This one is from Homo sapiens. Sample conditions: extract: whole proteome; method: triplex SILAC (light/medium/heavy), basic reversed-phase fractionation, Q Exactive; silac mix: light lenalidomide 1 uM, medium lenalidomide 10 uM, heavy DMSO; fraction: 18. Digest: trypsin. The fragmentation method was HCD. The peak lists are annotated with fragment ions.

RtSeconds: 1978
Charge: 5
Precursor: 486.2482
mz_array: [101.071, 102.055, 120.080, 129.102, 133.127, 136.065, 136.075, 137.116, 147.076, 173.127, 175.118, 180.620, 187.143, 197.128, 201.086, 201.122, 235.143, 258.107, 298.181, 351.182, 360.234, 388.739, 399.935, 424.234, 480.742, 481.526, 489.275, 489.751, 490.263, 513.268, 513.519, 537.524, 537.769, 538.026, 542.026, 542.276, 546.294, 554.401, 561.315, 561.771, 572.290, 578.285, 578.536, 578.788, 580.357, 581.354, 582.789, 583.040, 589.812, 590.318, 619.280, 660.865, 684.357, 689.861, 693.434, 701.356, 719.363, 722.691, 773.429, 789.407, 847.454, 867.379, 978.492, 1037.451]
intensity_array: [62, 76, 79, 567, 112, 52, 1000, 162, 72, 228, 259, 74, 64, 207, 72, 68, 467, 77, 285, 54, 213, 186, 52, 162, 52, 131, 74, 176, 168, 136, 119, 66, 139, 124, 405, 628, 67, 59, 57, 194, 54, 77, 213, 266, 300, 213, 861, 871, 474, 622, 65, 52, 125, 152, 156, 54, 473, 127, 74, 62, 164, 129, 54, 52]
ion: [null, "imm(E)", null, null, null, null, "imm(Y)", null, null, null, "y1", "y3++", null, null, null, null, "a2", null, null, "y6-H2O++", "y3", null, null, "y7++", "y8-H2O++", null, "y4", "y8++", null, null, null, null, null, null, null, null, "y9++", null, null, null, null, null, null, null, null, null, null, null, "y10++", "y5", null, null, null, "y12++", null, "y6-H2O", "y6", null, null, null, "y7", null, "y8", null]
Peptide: VYDERKEESISLMKETEGKR
Posterior probability: 99%
Not ruled out: n/a
Chemical formula: C102H171N29O37S | Matched intensity: 36% | Organism: Homo sapiens | Measured neutral mass: 2426.205 Da | Stretches of unproven order: V1-E8, S9-I10, G18-K19